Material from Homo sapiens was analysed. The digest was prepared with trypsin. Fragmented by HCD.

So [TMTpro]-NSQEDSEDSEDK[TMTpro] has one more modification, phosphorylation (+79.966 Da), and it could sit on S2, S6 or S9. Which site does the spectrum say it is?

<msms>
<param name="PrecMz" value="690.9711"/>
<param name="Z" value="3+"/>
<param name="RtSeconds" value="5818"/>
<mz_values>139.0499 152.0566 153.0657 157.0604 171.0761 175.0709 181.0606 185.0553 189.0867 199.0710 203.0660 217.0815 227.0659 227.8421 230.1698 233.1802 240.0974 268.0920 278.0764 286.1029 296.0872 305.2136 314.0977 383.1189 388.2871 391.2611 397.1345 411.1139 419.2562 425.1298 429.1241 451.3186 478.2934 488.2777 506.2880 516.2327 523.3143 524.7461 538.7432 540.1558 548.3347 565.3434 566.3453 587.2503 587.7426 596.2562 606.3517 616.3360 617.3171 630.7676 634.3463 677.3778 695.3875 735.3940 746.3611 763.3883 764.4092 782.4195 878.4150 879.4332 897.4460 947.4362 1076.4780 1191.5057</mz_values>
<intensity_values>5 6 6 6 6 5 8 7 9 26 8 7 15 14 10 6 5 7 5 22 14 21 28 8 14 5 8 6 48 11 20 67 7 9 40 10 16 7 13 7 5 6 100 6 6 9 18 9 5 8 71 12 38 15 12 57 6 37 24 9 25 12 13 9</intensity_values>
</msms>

The answer is S6, corresponding to [TMTpro]-NSQEDS[Phospho]EDSEDK[TMTpro]. Ion(s) y4 at 782.4195 and y5 at 897.4460: match for S6, no match for S9. Compatible with b2 at 506.2880, b3 at 634.3463 and b4 at 763.3883: S6. Not compatible: S2.

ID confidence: 99%
Ion assignments: {"566.3453": "y2", "634.3463": "b3", "451.3186": "y1", "763.3883": "b4", "419.2562": "b1", "506.2880": "b2", "695.3875": "y3", "782.4195": "y4", "199.0710": "int SE-H2O", "897.4460": "y5", "878.4150": "b5", "305.2136": "cleaved tag", "606.3517": "a3", "735.3940": "a4", "1076.4780": "b7-H3PO4", "947.4362": "b6-H3PO4", "677.3778": "y3-H2O", "746.3611": "b4-NH3", "189.0867": "int SE-CO", "1191.5057": "b8-H3PO4", "879.4332": "y5-H2O", "488.2777": "b2-H2O", "616.3360": "b3-H2O", "203.0660": "int DS", "478.2934": "a2", "217.0815": "int SE", "185.0553": "int DS-H2O", "764.4092": "y4-H2O", "175.0709": "int DS-CO", "391.2611": "a1", "617.3171": "b3-NH3", "548.3347": "y2-H2O"}